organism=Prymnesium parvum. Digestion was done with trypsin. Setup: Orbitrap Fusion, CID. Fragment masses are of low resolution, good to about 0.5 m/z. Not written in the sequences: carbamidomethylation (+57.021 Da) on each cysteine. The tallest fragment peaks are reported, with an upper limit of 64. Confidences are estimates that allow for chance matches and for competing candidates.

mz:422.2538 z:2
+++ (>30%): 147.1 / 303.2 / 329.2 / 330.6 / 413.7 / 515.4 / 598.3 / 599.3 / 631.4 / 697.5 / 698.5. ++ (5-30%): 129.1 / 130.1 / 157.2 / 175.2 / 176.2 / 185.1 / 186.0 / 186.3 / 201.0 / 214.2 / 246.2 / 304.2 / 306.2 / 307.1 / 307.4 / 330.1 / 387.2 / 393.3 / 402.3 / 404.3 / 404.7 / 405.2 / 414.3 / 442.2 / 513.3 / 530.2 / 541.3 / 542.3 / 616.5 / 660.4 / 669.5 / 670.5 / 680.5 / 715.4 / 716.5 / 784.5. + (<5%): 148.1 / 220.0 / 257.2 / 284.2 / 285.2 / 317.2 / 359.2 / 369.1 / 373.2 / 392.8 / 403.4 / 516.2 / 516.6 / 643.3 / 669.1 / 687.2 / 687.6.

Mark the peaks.
mz,ion
147.1,y1 +K
246.2,y2 +V
303.2,y3 +G
402.3,y4 +V
515.4,y5 +I
214.2,b2 +RG
329.2,b3 +D
442.2,b4 +I
541.3,b5 +V
598.3,b6 +G
697.5,b7 +V
130.1,y1-NH3
285.2,y3-H2O
680.5,b7-NH3
513.3,a5
129.1,a1 or y1-H2O
669.5,a7 or y7-H2O
413.7,precursor-H2O++
599.3,b6 M+1

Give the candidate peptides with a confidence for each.
RGDIVGVK
Match confidence: firm, 99%